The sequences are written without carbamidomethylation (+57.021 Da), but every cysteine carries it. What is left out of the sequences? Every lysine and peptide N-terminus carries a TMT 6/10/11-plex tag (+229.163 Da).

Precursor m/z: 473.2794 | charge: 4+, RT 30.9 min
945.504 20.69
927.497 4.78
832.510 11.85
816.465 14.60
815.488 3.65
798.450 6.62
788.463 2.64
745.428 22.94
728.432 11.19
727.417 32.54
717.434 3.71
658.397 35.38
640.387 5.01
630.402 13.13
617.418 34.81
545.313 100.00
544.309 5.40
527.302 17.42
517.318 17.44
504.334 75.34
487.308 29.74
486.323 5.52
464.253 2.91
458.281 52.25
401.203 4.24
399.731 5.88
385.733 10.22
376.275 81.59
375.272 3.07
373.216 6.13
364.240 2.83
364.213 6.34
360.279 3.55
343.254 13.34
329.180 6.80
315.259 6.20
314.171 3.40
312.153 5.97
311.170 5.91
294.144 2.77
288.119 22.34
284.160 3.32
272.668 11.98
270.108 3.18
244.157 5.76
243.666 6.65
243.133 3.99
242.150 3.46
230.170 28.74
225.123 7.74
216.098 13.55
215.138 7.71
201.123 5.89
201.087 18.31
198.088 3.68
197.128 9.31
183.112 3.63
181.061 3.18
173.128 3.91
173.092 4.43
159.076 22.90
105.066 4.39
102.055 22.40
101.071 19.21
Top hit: IDSLSAELSQLQK
Match confidence: secure
Molecular formula: C77[13C]8H146N18[15N]2O27; Calculated mass: 1889.0875 Da; Error: +0.5 ppm; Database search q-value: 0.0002; From protein: Lamin-A (LMNA, P13648); Residues: 298-310; Taxon: Gallus gallus; Observed mass: 1889.088 Da; Residues whose order the peaks leave open: S9-Q10
Matched peaks: 545.313 = b3+; 376.275 = y1+; 504.334 = y2+; 458.281 = b2+; 658.397 = b4+; 617.418 = y3+; 727.417 = b5-H2O+; 487.308 = y2-NH3+; 230.170 = cleaved tag; 745.428 = b5+; 159.076 = int. SA; 102.055 = imm E; 288.119 = int. SAE; 945.504 = b7+; 101.071 = imm Q; 201.087 = int. AE; 517.318 = a3+; 527.302 = b3-H2O+; 816.465 = b6+; 216.098 = int. SQ; 343.254 = b1+; 630.402 = a4+; 832.510 = y5+; 225.123 = int. EL-H2O; 215.138 = int. EL-CO; 329.180 = int. LSQ; 798.450 = b6-H2O+; 315.259 = a1+; 311.170 = int. LSQ-H2O; 201.123 = int. SL; 244.157 = y2-NH3++; 486.323 = y2-H2O+; 640.387 = b4-H2O+; 927.497 = b7-H2O+; 173.092 = int. AE-CO; 401.203 = int. LSAE; 243.133 = int. EL; 173.128 = int. SL-CO; 717.434 = a5+; 198.088 = int. SQ-H2O; 815.488 = y5-NH3+; 183.112 = int. SL-H2O; 242.150 = int. QL; 314.171 = int. AEL; 270.108 = int. SAE-H2O

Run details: Organism(s): Gallus gallus. The sample: strain: specific-pathogen-free chicken; material: bursa of Fabricius; fraction: 5. Digestion: trypsin. Fragmentation was carried out by HCD, with Q Exactive Plus as the instrument.